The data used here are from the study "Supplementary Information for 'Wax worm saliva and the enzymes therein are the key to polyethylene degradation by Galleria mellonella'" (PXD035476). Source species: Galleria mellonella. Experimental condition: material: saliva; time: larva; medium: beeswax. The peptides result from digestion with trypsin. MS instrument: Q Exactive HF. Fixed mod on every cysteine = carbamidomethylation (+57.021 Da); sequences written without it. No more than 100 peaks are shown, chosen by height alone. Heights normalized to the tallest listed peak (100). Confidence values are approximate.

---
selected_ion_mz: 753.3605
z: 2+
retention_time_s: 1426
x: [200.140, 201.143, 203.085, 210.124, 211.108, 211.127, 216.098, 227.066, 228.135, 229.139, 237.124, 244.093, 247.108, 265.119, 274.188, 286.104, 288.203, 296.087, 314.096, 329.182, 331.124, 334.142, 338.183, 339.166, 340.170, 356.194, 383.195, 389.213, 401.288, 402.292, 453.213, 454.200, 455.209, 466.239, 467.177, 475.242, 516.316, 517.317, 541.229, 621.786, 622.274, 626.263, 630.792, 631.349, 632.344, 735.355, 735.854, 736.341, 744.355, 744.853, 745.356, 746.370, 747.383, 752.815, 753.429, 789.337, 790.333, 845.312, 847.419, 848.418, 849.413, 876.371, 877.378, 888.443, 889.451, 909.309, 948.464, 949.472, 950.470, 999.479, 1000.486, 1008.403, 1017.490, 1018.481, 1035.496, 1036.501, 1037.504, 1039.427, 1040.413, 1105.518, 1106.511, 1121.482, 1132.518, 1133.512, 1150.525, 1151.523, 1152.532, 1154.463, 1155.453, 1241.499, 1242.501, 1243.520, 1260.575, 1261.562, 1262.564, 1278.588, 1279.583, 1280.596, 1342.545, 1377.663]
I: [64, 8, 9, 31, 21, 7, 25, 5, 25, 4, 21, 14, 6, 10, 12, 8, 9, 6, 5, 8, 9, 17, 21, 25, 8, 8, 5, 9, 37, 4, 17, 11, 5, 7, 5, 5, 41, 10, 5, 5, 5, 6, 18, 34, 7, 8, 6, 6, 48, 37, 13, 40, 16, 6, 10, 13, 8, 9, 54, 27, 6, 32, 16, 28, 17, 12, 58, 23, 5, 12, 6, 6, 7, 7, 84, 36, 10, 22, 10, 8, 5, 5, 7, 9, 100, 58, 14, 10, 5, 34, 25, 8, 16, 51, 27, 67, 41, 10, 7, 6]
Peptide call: QVQDSTTDDDLLR
Chance of being right: 99%
Could also be: none
Molecular formula: C60H100N18O27 | Explained intensity: 71% | Cleavages seen: 11 of 12 | Neutral mass: 1504.706 Da
Fragment ions: a2 = 200.140, a2 iso1 = 201.143, b2-H2O = 210.124, b2-NH3 = 211.108, b2-H2O iso1 = 211.127, QD-CO internal = 216.098, b2 = 228.135, b2 iso1 = 229.139, QD internal = 244.093, y2 = 288.203, QDS internal = 331.124, b3-H2O = 338.183, b3-NH3 = 339.166, b3-NH3 iso1 = 340.170, b3 = 356.194, y3 = 401.288, y3 iso1 = 402.292, b4-H2O = 453.213, y4 = 516.316, y4 iso1 = 517.317, b5-NH3 = 541.229, y11-H2O++ = 630.792, y5 = 631.349, prec-H2O++ = 744.355, prec-H2O++ iso1 = 744.853, prec-H2O++ iso2 = 745.356, y6 = 746.370, y7 = 847.419, y7 iso1 = 848.418, y8 = 948.464, y8 iso1 = 949.472, y8 iso2 = 950.470, y9-H2O = 1017.490, y9 = 1035.496, y9 iso1 = 1036.501, y9 iso2 = 1037.504, y10-H2O = 1132.518, y10-H2O iso1 = 1133.512, y10 = 1150.525, y10 iso1 = 1151.523, y10 iso2 = 1152.532, y11-H2O = 1260.575, y11-NH3 = 1261.562, y11-NH3 iso1 = 1262.564, y11 = 1278.588, y11 iso1 = 1279.583, y11 iso2 = 1280.596, y12 = 1377.663